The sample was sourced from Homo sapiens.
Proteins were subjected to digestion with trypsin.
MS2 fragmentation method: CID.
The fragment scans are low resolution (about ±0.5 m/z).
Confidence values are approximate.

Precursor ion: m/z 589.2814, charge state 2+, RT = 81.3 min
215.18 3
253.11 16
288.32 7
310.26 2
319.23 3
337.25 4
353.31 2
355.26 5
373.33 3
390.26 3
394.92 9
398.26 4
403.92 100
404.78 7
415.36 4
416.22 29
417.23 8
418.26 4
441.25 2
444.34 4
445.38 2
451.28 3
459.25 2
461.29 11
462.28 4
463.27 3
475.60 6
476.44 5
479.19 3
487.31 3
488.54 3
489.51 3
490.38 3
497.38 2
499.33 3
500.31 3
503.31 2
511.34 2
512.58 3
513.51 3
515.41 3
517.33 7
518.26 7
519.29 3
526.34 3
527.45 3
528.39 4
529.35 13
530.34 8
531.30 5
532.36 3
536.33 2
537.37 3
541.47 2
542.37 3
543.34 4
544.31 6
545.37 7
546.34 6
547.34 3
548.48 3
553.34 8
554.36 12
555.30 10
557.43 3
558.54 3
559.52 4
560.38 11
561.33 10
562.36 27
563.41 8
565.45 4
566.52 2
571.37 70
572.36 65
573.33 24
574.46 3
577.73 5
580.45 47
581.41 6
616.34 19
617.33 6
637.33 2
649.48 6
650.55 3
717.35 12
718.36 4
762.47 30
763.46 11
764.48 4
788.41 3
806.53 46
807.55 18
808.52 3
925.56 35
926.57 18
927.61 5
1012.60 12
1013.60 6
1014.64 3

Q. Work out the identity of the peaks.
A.
253.11 y2+
416.22 y3+
529.35 y4+
616.34 y5+
717.35 y6+
788.41 y7+
390.26 b3+
461.29 b4+
562.36 b5+
649.48 b6+
762.47 b7+
925.56 b8+
1012.60 b9+
373.33 b3-NH3+
444.34 b4-NH3+
544.31 b5-H2O+
545.37 b5-NH3+
215.18 a2+
580.45 p-H2O++
417.23 y3+ iso1
462.28 b4+ iso1
563.41 b5+ iso1
617.33 y5+ iso1
650.55 b6+ iso1
718.36 y6+ iso1
763.46 b7+ iso1
926.57 b8+ iso1
1013.60 b9+ iso1

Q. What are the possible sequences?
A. KNFATSLYSM(+15.99) [99%]

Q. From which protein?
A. Annexin A5 (ANXA5, P08758), residues 290 to 299.

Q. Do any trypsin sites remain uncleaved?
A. 1 altogether: after K1.